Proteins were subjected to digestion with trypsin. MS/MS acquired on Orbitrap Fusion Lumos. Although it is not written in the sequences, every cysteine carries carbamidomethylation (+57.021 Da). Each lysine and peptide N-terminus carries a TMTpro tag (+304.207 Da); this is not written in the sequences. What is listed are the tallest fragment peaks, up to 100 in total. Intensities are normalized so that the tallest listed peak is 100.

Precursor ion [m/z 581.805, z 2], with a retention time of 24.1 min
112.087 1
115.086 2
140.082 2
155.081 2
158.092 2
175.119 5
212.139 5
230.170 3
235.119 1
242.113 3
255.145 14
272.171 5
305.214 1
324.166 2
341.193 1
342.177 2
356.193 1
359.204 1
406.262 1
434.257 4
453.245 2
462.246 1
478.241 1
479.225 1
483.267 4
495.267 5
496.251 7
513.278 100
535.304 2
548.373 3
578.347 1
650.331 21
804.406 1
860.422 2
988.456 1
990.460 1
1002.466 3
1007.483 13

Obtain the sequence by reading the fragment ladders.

Neutral mass 1161.595 Da (precursor m/z 581.805, 2+).

Start at 19.018 (water plus a proton) and follow the y series from the C-terminus:
y1 175.119: +156.101 = R
y2 272.171: +97.052 = P
y3 359.204: +87.033 = S
y5 513.278: +154.074 = possibly G + P
Delta (MH+ - last y): 649.32 = a gap, not read here

Stepping through the b ions from the N-terminus, beginning from a proton (1.007):
b1 434.257: +433.250 = E with the terminal +304.21
b2 535.304: +101.047 = T
b3 650.331: +115.027 = D
b5 804.406: +154.075 = possibly G + P
The whole peptide (MH+ - H2O) lies 340.19 above the last b ion, matching a gap, not read here

Combined: ETD<154.075>SPR. These steps give only the mass of each gap.

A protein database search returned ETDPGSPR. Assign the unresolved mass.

PG weighs 154.074, for the gap of 154.075.
Peptide mass: 1161.595 Da (calculated).

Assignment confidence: 99%
Peak identities: immonium R-NH3 at 112.09, int(PG) at 155.08, y1-NH3 at 158.09, y1 at 175.12, int(PGS) at 242.11, y2-NH3 at 255.15, y2 at 272.17, intact tag at 305.21, y3-H2O at 341.19, y3-NH3 at 342.18, y3 at 359.20, a1 at 406.26, b1 at 434.26, y5-H2O at 495.27, y5-NH3 at 496.25, y5 at 513.28, b2 at 535.30, b3 at 650.33, b5 at 804.41